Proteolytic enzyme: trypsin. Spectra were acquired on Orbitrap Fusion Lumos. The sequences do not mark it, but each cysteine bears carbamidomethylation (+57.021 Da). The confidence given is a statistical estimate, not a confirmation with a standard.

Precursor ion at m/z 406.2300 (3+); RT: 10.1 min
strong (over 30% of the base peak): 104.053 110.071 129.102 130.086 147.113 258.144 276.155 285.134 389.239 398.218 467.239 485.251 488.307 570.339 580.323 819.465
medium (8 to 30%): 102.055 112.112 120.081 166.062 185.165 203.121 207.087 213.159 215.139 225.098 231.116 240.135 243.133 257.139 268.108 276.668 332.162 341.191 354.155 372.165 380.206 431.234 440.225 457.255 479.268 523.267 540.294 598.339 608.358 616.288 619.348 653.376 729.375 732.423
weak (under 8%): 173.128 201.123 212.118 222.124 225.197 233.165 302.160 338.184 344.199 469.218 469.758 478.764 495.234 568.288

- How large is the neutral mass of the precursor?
  The m/z less the proton mass (1.00728), all multiplied by 3, is 1215.668 Da.

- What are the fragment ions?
  147.113: y1 +K; 276.155: y2 +E; 389.239: y3 +L; 488.307: y4 +V; 619.348: y5 +M; 819.465: y7 +SL; 478.764: y8^2+ +H; 398.218: b3 +LFH; 485.251: b4 +S; 598.339: b5 +L; 729.375: b6 +M; 129.102: y1-H2O; 130.086: y1-NH3; 258.144: y2-H2O; 469.758: y8-H2O^2+; 380.206: b3-H2O; 467.239: b4-H2O; 580.323: b5-H2O; 233.165: a2; 457.255: a4; 570.339: a5; 173.128: int. SL-CO; 185.165: int. VL-CO; 201.123: int. SL; 203.121: int. MV-CO; 207.087: int. HS-H2O; 213.159: int. VL; 215.139: int. LE-CO; 225.098: int. HS; 231.116: int. MV; 243.133: int. LE; 257.139: int. FH-CO; 285.134: int. FH; 332.162: int. SLM; 338.184: int. HSL; 344.199: int. LMV; 354.155: int. FHS-H2O; 372.165: int. FHS; 431.234: int. SLMV; 102.055: imm(E); 104.053: imm(M); 110.071: imm(H); 120.081: imm(F); 479.268: y8^2+ iso1

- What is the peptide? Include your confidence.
  * LFHSLMVLEK, 0.99

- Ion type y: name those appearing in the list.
  y1, y2, y3, y4, y5, y7 and y8.